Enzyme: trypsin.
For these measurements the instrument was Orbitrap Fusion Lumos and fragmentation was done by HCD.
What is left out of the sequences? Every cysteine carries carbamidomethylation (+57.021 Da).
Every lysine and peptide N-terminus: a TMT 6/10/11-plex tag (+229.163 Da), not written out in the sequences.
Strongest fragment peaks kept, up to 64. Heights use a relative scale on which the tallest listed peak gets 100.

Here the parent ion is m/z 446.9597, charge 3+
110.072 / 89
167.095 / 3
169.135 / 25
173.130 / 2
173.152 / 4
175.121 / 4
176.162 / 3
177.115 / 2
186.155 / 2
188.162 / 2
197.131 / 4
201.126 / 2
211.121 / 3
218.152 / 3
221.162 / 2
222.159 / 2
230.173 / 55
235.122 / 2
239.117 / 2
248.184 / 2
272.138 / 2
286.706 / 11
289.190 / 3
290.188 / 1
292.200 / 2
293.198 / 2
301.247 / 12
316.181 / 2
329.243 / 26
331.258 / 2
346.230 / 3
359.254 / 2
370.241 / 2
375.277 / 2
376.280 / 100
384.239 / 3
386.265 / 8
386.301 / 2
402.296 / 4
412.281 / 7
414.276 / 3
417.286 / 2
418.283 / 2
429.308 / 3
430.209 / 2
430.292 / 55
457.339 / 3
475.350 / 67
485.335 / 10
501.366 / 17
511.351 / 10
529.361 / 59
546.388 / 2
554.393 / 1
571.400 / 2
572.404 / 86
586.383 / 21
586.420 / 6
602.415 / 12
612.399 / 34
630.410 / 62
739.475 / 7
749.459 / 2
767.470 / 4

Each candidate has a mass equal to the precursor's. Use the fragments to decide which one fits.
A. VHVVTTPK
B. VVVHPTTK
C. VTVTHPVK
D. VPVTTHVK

VTVTHPVK, labeled C. Matched b and y ions by option: 2 for A, 2 for B, 10 for C and 4 for D.

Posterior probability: 0.99
Assigned peaks:
110.072 → imm(H)
169.135 → internal PV-CO
173.130 → internal TV-CO
197.131 → internal PV
201.126 → internal TV
211.121 → internal TH-CO
230.173 → whole tag
235.122 → internal HP
239.117 → internal TH
286.706 → y3^2
301.247 → a1
329.243 → b1
359.254 → y1-NH3
376.280 → y1
384.239 → b5^2
402.296 → a2
412.281 → b2-H2O
430.292 → b2
457.339 → y2-H2O
475.350 → y2
501.366 → a3
511.351 → b3-H2O
529.361 → b3
554.393 → y3-H2O
572.404 → y3
602.415 → a4
612.399 → b4-H2O
630.410 → b4
739.475 → a5
749.459 → b5-H2O
767.470 → b5